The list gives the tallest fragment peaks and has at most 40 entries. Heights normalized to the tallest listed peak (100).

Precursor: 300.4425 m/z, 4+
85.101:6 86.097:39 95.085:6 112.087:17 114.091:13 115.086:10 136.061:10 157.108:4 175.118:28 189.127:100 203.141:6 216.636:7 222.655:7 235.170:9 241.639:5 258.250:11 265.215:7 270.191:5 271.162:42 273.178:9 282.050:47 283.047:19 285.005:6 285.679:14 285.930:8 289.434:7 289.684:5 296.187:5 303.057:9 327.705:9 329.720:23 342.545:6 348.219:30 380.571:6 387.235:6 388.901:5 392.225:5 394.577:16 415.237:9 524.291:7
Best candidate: RLRDLLTRR
Est. probability: 99%
Precursor error: -0.8 ppm | Bonds covered: 7 of 8 | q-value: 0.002 | Protein match: Delta(3,5)-Delta(2,4)-dienoyl-CoA isomerase, mitochondrial (ECH1, Q13011) | Position in protein: 10-18 | Organism: Homo sapiens | Residues the ladder does not order: T7-R8
Peak annotations:
85.101 6 unknown
86.097 39 imm L/I
95.085 6 unknown
112.087 17 imm R-NH3
114.091 13 unknown
115.086 10 unknown
136.061 10 unknown
157.108 4 y_1-H2O+
175.118 28 y_1+
189.127 100 unknown
203.141 6 unknown
216.636 7 y_3++
222.655 7 unknown
235.170 9 unknown
241.639 5 unknown
258.250 11 unknown
265.215 7 unknown
270.191 5 b_2+
271.162 42 b_4++
273.178 9 y_4++
282.050 47 unknown
283.047 19 unknown
285.005 6 unknown
285.679 14 unknown
285.930 8 unknown
289.434 7 unknown
289.684 5 unknown
296.187 5 p-NH3++++
303.057 9 unknown
327.705 9 b_5++
329.720 23 y_5++
342.545 6 unknown
348.219 30 y_8+++
380.571 6 unknown
387.235 6 y_6++
388.901 5 unknown
392.225 5 unknown
394.577 16 unknown
415.237 9 y_3-NH3+
524.291 7 b_4-NH3+

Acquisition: The sample under study is from Homo sapiens. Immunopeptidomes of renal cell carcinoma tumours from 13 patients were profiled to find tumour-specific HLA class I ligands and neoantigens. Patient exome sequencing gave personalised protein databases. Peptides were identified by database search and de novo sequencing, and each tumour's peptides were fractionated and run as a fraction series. Recorded for this sample: material: kidney tumour tissue; clinical group: renal cell carcinoma; extract: HLA class I immunopeptides (W6/32 immunoprecipitation); fraction: 1. The peptides were analyzed without enzymatic digestion. Instrument for these spectra: Q Exactive HF.